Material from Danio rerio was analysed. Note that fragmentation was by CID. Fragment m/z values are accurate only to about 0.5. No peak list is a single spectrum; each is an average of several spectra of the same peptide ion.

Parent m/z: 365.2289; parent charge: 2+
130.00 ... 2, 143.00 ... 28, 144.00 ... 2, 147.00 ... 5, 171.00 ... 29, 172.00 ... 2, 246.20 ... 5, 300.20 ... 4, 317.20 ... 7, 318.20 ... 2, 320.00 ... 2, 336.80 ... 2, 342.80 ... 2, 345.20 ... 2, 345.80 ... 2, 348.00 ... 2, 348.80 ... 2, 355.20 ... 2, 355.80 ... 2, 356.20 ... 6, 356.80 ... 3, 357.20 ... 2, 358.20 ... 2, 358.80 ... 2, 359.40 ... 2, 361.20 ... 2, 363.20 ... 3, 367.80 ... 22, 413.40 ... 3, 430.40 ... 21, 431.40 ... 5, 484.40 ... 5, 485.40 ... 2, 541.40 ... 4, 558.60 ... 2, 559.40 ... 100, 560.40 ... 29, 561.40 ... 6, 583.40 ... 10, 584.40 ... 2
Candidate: GLELAVK
P(correct): 99%
Modifications: none
Calculated monoisotopic mass: 728.4432 Da
Matched intensity: 76%
Bond coverage: 6 of 6
Annotated peaks:
a2	143.00
y1	147.00
b2	171.00
y2	246.20
y3	317.20
y6++	336.80
y4	430.40
y4 13C	431.40
b5	484.40
b5 13C	485.40
y5-H2O	541.40
y5	559.40
y5 13C	560.40
b6	583.40
b6 13C	584.40